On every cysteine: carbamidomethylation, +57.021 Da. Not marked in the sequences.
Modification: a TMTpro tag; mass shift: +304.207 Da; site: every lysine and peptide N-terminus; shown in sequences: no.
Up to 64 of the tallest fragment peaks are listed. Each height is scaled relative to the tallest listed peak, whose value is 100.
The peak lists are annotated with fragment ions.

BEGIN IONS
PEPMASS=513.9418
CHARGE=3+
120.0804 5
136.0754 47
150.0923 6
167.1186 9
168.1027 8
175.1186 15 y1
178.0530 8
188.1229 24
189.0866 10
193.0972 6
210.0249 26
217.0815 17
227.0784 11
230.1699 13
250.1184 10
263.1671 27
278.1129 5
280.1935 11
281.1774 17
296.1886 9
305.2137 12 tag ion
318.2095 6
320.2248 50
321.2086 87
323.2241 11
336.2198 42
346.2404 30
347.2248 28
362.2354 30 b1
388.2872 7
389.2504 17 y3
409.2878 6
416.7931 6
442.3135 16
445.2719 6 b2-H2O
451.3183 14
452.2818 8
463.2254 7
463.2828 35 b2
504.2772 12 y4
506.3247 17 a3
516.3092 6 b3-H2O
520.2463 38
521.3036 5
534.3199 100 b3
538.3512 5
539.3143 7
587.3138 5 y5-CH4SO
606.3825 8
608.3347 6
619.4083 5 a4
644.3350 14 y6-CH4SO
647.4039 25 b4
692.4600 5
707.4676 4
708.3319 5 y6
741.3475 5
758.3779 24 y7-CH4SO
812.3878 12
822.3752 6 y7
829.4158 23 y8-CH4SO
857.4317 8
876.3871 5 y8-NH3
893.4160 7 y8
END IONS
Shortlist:
1. GTAIANGM[Oxidation]DLTR, secure
Modifications: oxidation on M8; Molecular formula: C57[13C]7H111N17[15N]2O22S; Theoretical neutral mass: 1538.8047 Da; Error: -0.8 ppm; Intensity explained: 35%; Observed mass: 1538.804 Da; Stretches of unproven order: G7-M8, L10-T11

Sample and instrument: Protein cleavage by trypsin. Measurements were performed with Orbitrap Exploris 480 as the instrument. Fragment m/z values are singly charged equivalents where a charge could be assigned, and as recorded otherwise.